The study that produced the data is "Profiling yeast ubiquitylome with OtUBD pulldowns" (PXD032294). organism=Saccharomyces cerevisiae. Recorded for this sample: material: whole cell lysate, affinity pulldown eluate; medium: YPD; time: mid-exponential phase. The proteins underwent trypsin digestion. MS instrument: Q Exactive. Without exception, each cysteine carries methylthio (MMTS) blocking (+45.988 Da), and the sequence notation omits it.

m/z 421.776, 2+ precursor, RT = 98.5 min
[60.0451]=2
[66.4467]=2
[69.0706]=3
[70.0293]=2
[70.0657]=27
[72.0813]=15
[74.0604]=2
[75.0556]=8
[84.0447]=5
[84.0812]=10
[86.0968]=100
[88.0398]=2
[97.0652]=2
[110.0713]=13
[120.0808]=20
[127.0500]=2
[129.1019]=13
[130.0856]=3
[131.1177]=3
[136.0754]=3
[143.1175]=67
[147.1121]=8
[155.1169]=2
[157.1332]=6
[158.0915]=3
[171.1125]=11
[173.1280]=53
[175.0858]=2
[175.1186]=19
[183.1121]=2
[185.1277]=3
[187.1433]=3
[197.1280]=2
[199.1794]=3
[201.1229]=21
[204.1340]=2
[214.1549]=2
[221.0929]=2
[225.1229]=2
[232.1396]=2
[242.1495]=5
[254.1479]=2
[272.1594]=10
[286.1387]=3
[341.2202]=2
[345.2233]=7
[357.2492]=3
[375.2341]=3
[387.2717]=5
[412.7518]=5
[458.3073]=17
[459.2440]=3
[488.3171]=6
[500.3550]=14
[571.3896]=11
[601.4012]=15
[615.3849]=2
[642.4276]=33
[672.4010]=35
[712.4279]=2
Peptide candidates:
1. SIAIIIGR | 99%
Modified residues: none
Calculated monoisotopic mass: 841.5385 Da
Share of listed intensity explained: 58%
Backbone bonds with an ion: 6 of 7
Protein: Partitioning protein REP2 (REP2, P03872)
Protein's organism: Saccharomyces cerevisiae
Precursor neutral mass: 841.537 Da
Order not fixed by the main ion series: S1-I2
Annotation: a1 (60.0451); L/I immonium (86.0968); internal IG-CO (143.1175); internal IA-CO (157.1332); y1-NH3 (158.0915); internal IG (171.1125); a2 (173.1280); y1 (175.1186); b2-H2O (183.1121); internal IA (185.1277); b2 (201.1229); y2 (232.1396); b3-H2O (254.1479); b3 (272.1594); y3 (345.2233); y4 (458.3073); y5 (571.3896); y6 (642.4276)